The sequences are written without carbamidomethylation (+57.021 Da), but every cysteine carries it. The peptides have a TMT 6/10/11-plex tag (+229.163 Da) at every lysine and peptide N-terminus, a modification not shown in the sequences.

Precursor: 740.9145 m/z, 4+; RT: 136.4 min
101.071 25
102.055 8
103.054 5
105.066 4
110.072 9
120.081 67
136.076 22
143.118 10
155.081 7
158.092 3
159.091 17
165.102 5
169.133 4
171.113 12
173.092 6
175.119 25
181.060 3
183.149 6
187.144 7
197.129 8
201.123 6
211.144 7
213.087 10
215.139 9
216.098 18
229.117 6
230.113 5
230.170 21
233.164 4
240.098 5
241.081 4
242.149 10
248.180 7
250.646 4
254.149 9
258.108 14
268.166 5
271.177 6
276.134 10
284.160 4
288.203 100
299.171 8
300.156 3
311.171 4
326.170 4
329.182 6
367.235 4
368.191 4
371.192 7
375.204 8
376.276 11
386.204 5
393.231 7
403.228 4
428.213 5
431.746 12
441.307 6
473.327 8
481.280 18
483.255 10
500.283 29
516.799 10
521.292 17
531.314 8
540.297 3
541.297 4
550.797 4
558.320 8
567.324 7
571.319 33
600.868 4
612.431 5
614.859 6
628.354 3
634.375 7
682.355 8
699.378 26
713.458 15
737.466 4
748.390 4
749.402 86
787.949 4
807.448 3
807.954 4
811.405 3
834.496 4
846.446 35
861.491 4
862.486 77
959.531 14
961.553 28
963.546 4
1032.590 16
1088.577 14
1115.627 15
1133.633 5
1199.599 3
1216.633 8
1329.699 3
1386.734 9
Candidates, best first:
1. YQLDLVATLSQLGLQELFQAPDLR (0.99)
PTMs: only the fixed ones
Molecular formula: C132[13C]4H219N32[15N]O40
Monoisotopic mass: 2959.6222 Da
Intensity explained: 77%
Backbone bonds with an ion: 19 of 23
Protein: Alpha-2-antiplasmin (SERPINF2, P28800)
Organism: Bos taurus
Order taken from the database: L9-L12, G13-L14
Fragment assignments: imm(Q) = 101.07, imm(E) = 102.06, imm(F) = 120.08, imm(Y) = 136.08, int VA-CO = 143.12, int AT-H2O = 155.08, y1-NH3 = 158.09, int VA = 171.11, int AT = 173.09, y1 = 175.12, int TL-CO = 187.14, int TL-H2O = 197.13, int LS = 201.12, int PD = 213.09, int TL = 215.14, int SQ = 216.10, int LD = 229.12, int QE-CO = 230.11, tag ion = 230.17, int QE-H2O = 240.10, int QL = 242.15, y4++ = 250.65, int QE = 258.11, y2-NH3 = 271.18, int FQ = 276.13, y2 = 288.20, int QLG = 299.17, int LSQ-H2O = 311.17, int PDL = 326.17, int LSQ = 329.18, int LQE = 371.19, y3-NH3 = 386.20, b1 = 393.23, y3 = 403.23, int GLQE = 428.21, y4-NH3 = 483.26, y4 = 500.28, b2 = 521.29, y5 = 571.32, b3 = 634.38, y6-NH3 = 682.36, y6 = 699.38, b4 = 749.40, a5 = 834.50, y7 = 846.45, b5 = 862.49, y8 = 959.53, b6 = 961.55, b7 = 1032.59, y9 = 1088.58, b8-H2O = 1115.63, b8 = 1133.63, y10-NH3 = 1199.60, y10 = 1216.63, y12 = 1386.73

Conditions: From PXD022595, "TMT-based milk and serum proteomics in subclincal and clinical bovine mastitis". The sample originates from Bos taurus. Sample details: material: serum. The proteins were cleaved with trypsin. These spectra were measured on Q Exactive.